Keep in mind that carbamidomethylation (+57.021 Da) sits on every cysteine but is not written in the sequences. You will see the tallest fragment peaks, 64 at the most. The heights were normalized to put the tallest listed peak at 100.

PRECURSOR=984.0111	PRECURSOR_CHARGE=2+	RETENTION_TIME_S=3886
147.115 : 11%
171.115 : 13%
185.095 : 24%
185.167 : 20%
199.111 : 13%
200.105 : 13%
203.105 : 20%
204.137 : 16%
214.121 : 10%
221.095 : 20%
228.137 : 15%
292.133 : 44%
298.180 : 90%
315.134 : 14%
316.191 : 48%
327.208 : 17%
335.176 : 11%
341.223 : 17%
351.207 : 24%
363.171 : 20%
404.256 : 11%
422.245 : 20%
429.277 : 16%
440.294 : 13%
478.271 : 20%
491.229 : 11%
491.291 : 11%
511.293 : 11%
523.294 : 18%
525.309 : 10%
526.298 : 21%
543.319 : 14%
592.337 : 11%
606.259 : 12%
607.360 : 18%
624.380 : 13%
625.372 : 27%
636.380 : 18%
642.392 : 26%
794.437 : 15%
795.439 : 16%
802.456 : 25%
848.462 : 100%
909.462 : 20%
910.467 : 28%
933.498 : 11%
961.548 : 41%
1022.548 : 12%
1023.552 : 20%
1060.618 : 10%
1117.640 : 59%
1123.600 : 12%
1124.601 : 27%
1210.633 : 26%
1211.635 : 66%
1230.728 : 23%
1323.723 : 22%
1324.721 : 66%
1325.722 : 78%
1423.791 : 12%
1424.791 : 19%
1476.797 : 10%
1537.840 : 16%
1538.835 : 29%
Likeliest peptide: YGAAQDMLGVIPDLTAFGK
Confidence in the match: firm, 99%
Not ruled out: none found
Theoretical neutral mass: 1965.9870 Da
Mass error: +10.5 ppm
Matched intensity: 32%
Neutral mass: 1966.008 Da
Matched peaks: {"y1": 147.115, "int. GAA": 200.105, "y2": 204.137, "b2": 221.095, "b3": 292.133, "int. AQD": 315.134, "a4": 335.176, "y3": 351.207, "b4": 363.171, "y4": 422.245, "b5": 491.229, "y5": 523.294, "b6": 606.259, "y6": 636.380, "y8": 848.462, "y9": 961.548, "y10": 1060.618, "y11": 1117.640, "y12": 1230.728, "y14": 1476.797}
Another precursor seems to contribute: TTLLNVLSTLDTTTSGSIK [z=2] - b2 203.105, b3 316.191, y4 404.256, b4 429.277, y5 491.291, b5 543.319, y6 592.337, b6 642.392, y8 794.437, y9 909.462, y10 1022.548, y11 1123.600, y12 1210.633, y13 1323.723

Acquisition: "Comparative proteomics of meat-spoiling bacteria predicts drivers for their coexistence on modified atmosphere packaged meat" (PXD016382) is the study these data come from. Recorded for this sample: material: bacterial cells; medium: meat simulation medium; time: exponential growth phase. Proteolytic enzyme: trypsin. Fragmentation by HCD; spectra measured on Q Exactive HF-X.